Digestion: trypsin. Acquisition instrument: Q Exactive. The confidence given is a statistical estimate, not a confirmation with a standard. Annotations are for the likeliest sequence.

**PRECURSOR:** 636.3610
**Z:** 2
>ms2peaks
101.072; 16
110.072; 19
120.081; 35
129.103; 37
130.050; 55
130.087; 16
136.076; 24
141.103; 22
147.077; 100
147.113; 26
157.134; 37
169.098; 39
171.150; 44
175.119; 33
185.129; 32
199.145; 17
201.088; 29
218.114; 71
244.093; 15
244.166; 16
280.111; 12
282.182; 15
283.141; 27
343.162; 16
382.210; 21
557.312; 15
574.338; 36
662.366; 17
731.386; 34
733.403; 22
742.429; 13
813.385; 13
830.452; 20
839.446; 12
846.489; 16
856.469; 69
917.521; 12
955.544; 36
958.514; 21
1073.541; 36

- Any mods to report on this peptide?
  No modification to report.

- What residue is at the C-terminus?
  Glutamine (Q).

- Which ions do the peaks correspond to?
  imm. Q: 101.072
imm. F: 120.081
y1-17: 130.050
y1: 147.077
b2-17: 169.098
int. VV-28: 171.150
int. VV: 199.145
y2-17: 201.088
y2: 218.114
int. LPA: 282.182
int. PAN: 283.141
int. PANV: 382.210
b5-17: 557.312
b5: 574.338
b7: 742.429
b8-17: 839.446
b8: 856.469
b9: 955.544

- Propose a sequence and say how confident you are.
  KGFQLPANVVAQ (confidence 0.99)

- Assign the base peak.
  m/z 147.077 = y1; the last residue (Q), charge 1+.

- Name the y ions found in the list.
  y1 and y2.